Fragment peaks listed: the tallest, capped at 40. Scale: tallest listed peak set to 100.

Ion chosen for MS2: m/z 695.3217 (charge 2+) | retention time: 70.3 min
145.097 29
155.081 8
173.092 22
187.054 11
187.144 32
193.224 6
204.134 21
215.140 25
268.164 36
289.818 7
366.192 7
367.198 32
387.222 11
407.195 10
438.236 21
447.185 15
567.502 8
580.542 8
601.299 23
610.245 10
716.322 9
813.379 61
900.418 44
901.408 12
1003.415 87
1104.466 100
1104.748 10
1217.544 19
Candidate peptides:
  ATLTCSPDYAYGK - very strong
Modifications: none
Calculated monoisotopic mass: 1388.6282 Da
Matched intensity: 88%
Bond coverage: 10 of 12
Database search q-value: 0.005
Protein's organism: Ramazzottius varieornatus
Residues whose order the peaks leave open: A1-T2, G12-K13
Ion assignments: 1104.47 y10+; 1003.42 y9+; 813.38 y7+; 900.42 y8+; 268.16 b3-H2O+; 367.20 y3+; 187.14 internal-TL-CO; 145.10 a2+; 215.14 internal-TL; 601.30 y5+; 173.09 b2+; 204.13 y2+; 438.24 y4+; 1217.54 y11+; 447.19 internal-PDYA; 387.22 b4+; 407.20 y7++; 716.32 y6+; 155.08 b2-H2O+

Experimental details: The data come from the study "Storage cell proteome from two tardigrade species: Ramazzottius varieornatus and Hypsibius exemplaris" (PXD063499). Species listed for the study: Ramazzottius varieornatus and Hypsibius exemplaris. Protease for the digest: trypsin. The spectra come from Orbitrap Exploris 480, and fragmentation was by HCD.